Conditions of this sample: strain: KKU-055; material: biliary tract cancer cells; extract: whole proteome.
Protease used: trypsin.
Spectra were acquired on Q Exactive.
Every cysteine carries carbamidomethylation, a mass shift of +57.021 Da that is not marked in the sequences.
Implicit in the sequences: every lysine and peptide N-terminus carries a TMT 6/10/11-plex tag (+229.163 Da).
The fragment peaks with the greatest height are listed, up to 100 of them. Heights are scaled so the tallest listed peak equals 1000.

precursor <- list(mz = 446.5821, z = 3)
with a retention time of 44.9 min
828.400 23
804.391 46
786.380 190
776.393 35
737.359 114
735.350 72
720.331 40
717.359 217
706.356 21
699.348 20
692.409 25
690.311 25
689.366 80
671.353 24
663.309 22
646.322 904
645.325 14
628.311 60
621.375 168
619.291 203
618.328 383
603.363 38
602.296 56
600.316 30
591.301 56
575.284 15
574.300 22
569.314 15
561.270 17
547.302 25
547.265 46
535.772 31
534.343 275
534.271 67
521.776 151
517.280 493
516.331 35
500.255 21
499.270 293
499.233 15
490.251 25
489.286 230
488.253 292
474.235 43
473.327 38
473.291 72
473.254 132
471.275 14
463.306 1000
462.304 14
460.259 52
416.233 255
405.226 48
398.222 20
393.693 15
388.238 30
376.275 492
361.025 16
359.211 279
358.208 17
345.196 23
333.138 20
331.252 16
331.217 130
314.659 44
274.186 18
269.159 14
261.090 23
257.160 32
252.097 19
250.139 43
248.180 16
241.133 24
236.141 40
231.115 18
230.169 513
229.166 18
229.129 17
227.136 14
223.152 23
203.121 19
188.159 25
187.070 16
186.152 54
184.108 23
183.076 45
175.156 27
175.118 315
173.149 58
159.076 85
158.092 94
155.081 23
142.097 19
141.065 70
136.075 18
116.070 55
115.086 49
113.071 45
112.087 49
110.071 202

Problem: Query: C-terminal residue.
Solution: Lysine (K)

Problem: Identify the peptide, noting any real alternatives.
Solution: EGTEASASK
Certainty: secure, 99%

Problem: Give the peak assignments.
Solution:
y1 +K: 376.275
y2 +S: 463.306
y3 +A: 534.343
y4 +S: 621.375
y5 +A: 692.409
b1 +E: 359.211
b2 +G: 416.233
b3 +T: 517.280
b4 +E: 646.322
b5 +A: 717.359
b6 +S: 804.391
y2-H2O++: 223.152
y3-H2O: 516.331
y4-H2O: 603.363
b2-H2O: 398.222
b3-H2O: 499.270
b4-H2O: 628.311
b5-H2O: 699.348
b6-H2O: 786.380
a1: 331.217
a2: 388.238
a3: 489.286
a4: 618.328
a5: 689.366
a6: 776.393
GT-H2O internal: 141.065
GT internal: 159.076
whole tag: 230.169